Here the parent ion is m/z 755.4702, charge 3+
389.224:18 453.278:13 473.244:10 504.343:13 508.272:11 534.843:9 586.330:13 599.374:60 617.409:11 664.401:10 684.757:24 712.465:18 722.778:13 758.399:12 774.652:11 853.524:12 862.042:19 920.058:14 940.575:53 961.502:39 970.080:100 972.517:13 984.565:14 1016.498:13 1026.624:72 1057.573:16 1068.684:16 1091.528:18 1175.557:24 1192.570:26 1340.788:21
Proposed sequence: VLITDQKITAIKDIIPILEK [probable, 90%]
Mods: none | Molecular formula: C105H186N24O30 | Mass error: +5.3 ppm | Bonds covered: 7 of 19 | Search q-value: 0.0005
Matched peaks:
599.374: y5
712.465: y6
940.575: y8
534.843: y9^2
862.042: y15^2
970.080: y17^2
1026.624: y18^2
853.524: y15-NH3^2

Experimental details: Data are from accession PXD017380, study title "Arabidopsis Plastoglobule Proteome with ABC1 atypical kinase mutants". Organism(s): Arabidopsis thaliana. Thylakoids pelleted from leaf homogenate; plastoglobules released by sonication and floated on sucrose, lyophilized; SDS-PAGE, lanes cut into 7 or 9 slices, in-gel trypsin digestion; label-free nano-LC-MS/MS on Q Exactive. Experimental condition: strain: Col-0; time: 2.5 weeks growth; medium: soil, 16 hour photoperiod. The peptides result from digestion with trypsin. Which instrument? Q Exactive.